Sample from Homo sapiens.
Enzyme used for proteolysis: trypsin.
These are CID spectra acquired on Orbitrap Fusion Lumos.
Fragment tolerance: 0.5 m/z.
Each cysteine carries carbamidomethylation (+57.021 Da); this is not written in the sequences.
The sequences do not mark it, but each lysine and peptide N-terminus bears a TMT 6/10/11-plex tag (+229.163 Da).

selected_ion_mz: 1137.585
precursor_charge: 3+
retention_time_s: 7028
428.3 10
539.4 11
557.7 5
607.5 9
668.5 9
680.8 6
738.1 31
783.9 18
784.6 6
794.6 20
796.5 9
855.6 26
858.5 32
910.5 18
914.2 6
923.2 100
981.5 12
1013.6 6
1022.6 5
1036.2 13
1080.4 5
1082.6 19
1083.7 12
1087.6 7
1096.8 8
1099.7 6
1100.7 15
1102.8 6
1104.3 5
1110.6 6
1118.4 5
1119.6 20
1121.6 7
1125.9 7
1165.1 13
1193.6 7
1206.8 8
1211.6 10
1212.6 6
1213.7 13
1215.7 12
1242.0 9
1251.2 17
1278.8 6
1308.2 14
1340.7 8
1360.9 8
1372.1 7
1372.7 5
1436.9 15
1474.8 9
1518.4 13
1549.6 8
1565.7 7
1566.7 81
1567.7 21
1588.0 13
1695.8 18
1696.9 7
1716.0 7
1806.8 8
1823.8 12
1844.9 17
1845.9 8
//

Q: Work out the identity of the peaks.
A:
539.4  y2
668.5  y3
796.5  y4
910.5  y5
981.5  y6
1082.6  y7
1211.6  y8
1340.7  y9
1566.7  y11
783.9  y11^2
1695.8  y12
1823.8  y13
1099.7  y16^2
1278.8  y20^2
855.6  b6
428.3  b6^2
1013.6  b8
1213.7  b10
607.5  b10^2
1360.9  b11
680.8  b11^2
1474.8  b12
738.1  b12^2
1588.0  b13
794.6  b13^2
1716.0  b14
858.5  b14^2
1844.9  b15
923.2  b15^2
1036.2  b17^2
1100.7  b18^2
1165.1  b19^2
1215.7  b20^2
1251.2  b21^2
1308.2  b22^2
1436.9  b24^2
1518.4  b25^2
1193.6  y8-18
1806.8  y13-17
914.2  b15-18^2
1206.8  b20-18^2
1083.7  y7 M+1
1212.6  y8 M+1
1567.7  y11 M+1
1696.9  y12 M+1
1845.9  b15 M+1

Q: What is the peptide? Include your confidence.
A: RLLGADSATVFNIQEPEEETANQEYK [high, 99%]

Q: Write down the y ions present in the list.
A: y2, y3, y4, y5, y6, y7, y8, y9, y11, y12, y13, y16 and y20.

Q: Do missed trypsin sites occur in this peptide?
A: It contains 1, located after R1.

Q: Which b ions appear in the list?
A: b6, b8, b10, b11, b12, b13, b14, b15, b17, b18, b19, b20, b21, b22, b24 and b25.